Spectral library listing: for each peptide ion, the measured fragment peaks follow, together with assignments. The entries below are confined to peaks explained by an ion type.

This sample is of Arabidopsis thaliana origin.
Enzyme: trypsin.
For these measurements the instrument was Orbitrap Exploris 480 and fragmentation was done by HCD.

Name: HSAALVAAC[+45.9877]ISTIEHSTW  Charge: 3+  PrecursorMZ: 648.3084
  m=159.092;h=205 "immonium W"
  m=201.124;h=135 "internal-IS"
  m=205.099;h=449 "y1"
  m=225.098;h=393 "b2"
  m=267.111;h=164 "internal-EH"
  m=290.168;h=218 "b6++"
  m=306.146;h=116 "y2"
  m=325.685;h=559 "b7++"
  m=361.205;h=285 "b8++"
  m=367.173;h=241 "b4"
  m=435.705;h=124 "b9++"
  m=462.243;h=98 "b5-H2O"
  m=480.257;h=656 "b5"
  m=530.237;h=197 "y4"
  m=579.328;h=837 "b6"
  m=650.363;h=999 "b7"
  m=659.278;h=124 "y5"
  m=721.401;h=982 "b8"
  m=772.368;h=123 "y6"
  m=870.397;h=697 "b9"
  m=873.411;h=213 "y7"
  m=960.443;h=666 "y8"
  m=983.481;h=126 "b10"
  m=1073.539;h=118 "y9"
Assignment confidence: 99%

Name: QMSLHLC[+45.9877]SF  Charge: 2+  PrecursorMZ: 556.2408
  m=120.081;h=954 "immonium F"
  m=166.087;h=999 "y1"
  m=201.124;h=53 "internal-SL"
  m=209.043;h=89 "internal-C[+45.9877]S-CO"
  m=223.156;h=104 "internal-LH-CO"
  m=232.112;h=126 "a2"
  m=235.109;h=124 "y2-H2O"
  m=237.037;h=89 "internal-C[+45.9877]S"
  m=243.081;h=77 "b2-NH3"
  m=251.151;h=267 "internal-LH"
  m=253.119;h=446 "y2"
  m=290.140;h=637 "b5-H2O++"
  m=329.129;h=81 "b3-H2O"
  m=338.184;h=350 "internal-SLH"
  m=346.682;h=291 "b6-H2O++"
  m=421.182;h=109 "b7-H2O++"
  m=442.212;h=178 "b4-H2O"
  m=451.268;h=207 "internal-SLHL"
  m=464.699;h=83 "b8-H2O++"
  m=469.224;h=64 "internal-MSLH"
  m=547.237;h=94 "precursor-H2O++"
  m=579.272;h=440 "b5-H2O"
  m=580.256;h=728 "b5-NH3"
  m=597.286;h=61 "b5"
  m=652.259;h=91 "y5"
  m=692.356;h=77 "b6-H2O"
  m=693.341;h=406 "b6-NH3"
  m=842.339;h=239 "b7-NH3"
  m=852.378;h=137 "y7"
  m=929.370;h=61 "b8-NH3"
Assignment confidence: 99%